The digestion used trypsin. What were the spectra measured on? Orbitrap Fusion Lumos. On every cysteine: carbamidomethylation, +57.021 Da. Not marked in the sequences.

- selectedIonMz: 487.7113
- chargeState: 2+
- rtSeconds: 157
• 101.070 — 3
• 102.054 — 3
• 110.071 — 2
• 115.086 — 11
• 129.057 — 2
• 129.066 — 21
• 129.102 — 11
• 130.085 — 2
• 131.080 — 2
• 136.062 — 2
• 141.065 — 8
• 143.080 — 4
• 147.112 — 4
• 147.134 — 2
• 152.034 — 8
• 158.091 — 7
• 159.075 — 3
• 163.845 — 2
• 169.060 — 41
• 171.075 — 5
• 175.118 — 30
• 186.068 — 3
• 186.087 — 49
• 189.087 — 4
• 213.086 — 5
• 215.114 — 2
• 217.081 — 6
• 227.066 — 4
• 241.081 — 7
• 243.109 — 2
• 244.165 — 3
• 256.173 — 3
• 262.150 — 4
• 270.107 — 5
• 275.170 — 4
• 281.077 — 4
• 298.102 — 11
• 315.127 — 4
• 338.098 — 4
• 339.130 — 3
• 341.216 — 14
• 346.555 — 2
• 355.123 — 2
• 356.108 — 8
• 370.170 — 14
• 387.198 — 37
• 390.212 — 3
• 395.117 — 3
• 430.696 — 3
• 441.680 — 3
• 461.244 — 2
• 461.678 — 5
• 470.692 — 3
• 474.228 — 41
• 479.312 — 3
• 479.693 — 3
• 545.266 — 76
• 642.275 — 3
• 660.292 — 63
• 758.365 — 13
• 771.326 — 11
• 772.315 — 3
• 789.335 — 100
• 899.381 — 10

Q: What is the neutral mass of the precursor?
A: By the relation M = (m/z − 1.00728) × 2, M is 973.408 Da.

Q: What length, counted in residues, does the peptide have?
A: Residue count: 9.

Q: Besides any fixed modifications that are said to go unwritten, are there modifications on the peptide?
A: No, none to report.

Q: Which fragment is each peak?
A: 175.12: y1; 387.20: y3; 474.23: y4; 545.27: y5; 660.29: y6; 789.34: y7; 186.09: b2; 315.13: b3; 370.17: y3-NH3; 771.33: y7-H2O; 772.32: y7-NH3; 899.38: y8-H2O; 169.06: b2-NH3; 298.10: b3-NH3; 158.09: a2; 131.08: internal AS-CO; 141.07: internal AS-H2O; 159.08: internal AS; 213.09: internal PD; 101.07: Q immonium; 102.05: E immonium

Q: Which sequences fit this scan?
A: GQEDASPDR, 99%

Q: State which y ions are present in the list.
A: y1, y3, y4, y5, y6 and y7.